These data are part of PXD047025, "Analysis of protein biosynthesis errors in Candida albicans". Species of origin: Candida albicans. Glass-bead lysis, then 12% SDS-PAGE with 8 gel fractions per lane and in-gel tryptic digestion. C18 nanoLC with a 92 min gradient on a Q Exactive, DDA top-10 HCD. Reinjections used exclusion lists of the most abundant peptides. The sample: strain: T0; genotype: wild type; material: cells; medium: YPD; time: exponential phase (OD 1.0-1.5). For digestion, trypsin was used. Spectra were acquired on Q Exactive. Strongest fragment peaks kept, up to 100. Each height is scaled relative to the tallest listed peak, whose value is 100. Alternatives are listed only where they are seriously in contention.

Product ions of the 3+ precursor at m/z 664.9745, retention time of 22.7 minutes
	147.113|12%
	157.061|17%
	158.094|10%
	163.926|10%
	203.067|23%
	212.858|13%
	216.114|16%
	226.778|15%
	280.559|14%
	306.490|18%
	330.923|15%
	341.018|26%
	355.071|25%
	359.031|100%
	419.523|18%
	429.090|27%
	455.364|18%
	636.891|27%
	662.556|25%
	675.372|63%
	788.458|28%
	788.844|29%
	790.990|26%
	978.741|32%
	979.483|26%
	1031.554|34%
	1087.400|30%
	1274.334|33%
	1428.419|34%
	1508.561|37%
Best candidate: SDNSSDNNKNELTVDNVK [0.90]
Monoisotopic mass: 1991.9032 Da
Organism: Candida albicans
Precursor neutral mass: 1991.902 Da
Fragment matches:
y1+: 147.11
b2+: 203.07
y6+: 675.37
y7+: 788.46
y9+: 1031.55